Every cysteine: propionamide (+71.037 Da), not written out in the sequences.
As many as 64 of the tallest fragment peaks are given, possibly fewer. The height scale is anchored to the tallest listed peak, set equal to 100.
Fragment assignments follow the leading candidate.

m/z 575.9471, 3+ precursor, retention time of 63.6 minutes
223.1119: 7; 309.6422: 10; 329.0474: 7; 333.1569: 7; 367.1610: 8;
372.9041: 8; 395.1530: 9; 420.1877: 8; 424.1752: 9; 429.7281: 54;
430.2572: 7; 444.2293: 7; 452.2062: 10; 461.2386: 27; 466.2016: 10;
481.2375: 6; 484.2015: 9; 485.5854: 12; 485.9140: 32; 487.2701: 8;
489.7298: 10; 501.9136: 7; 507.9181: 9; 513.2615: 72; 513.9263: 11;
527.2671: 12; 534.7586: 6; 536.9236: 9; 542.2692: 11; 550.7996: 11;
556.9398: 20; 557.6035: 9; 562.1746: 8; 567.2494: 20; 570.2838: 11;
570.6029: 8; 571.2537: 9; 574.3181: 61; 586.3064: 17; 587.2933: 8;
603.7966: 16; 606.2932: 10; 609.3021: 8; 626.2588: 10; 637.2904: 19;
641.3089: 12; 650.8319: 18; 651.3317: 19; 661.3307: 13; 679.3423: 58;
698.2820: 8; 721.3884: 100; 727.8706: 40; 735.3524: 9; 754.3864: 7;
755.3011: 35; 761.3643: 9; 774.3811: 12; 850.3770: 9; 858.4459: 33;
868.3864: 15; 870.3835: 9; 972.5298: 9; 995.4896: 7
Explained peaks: 367.1610 internal T[Dehydrated]PGE, 429.7281 y7^2+, 461.2386 y4, 484.2015 internal PGEAE, 513.2615 y14^3+, 542.2692 y9-NH3^2+, 550.7996 y9^2+, 556.9398 y15^3+, 574.3181 y5, 586.3064 y10^2+, 626.2588 b7, 650.8319 y11^2+, 651.3317 y11^2+ 13C, 679.3423 y12^2+, 721.3884 y6, 727.8706 y13^2+, 755.3011 b8, 850.3770 b9-H2O, 858.4459 y7, 868.3864 b9
Matches:
  GMT[Dehydrated]PGEAEIHFLENAK, good, 85%
PTMs: dehydration on T3 | Molecular formula: C76H116N20O24S | Intensity explained: 59% | From protein: Band 4.1-like protein 1 (EPB41L1, Q9H4G0) | Residues the ladder does not order: E13-K16

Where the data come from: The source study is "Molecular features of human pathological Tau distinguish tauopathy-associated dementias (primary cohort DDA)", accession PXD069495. The sample derives from Homo sapiens. Protease: trypsin. The instrument was timsTOF Pro.